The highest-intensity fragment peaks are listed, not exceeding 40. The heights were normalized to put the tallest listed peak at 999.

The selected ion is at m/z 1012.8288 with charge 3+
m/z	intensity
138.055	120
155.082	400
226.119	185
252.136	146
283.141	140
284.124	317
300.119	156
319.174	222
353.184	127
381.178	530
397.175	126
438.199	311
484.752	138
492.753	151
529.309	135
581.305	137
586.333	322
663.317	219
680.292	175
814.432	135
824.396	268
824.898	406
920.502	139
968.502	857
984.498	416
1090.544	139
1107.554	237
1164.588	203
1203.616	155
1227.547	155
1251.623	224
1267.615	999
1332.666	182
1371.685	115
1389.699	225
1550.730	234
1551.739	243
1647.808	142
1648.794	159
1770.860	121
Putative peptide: GPQGLQGQQGGVGPAGPPGEPGEPGPM(ox)GPIGSR - 70% / GPQGLQGQQGGVGPAGPPGEPGEP(ox)GPMGPIGSR - 10% / GPQGLQGQQGGVGPAGPPGEP(ox)GEPGPMGPIGSR - 5%
Protein match: Collagen alpha-2(V) chain (Col5a2, Q3U962)
Organism: Mus musculus
Neutral mass: 3035.465 Da
Annotation for the leading candidate: b2+ = 155.08 | int. PQ = 226.12 | int. GPP = 252.14 | b3+ = 283.14 | int. PGE = 284.12 | y3+ = 319.17 | int. PPGE = 381.18 | int. PGEPG = 438.20 | y10++ = 492.75 | y5+ = 529.31 | b6+ = 581.31 | y6+ = 586.33 | y17++ = 824.40 | y17++ M+1 = 824.90 | y10-CH4SO+ = 920.50 | y10+ = 984.50 | b12+ = 1107.55 | b13+ = 1164.59 | y13-CH4SO+ = 1203.62 | y13+ = 1267.62 | b15+ = 1332.67 | b16-H2O+ = 1371.69 | b16+ = 1389.70 | y16+ = 1550.73 | y16+ M+1 = 1551.74

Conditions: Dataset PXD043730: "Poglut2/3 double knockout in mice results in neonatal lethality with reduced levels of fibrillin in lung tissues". The sample under study is from Mus musculus. The digesting enzyme was trypsin. MS2 spectra: HCD, acquired on Q Exactive.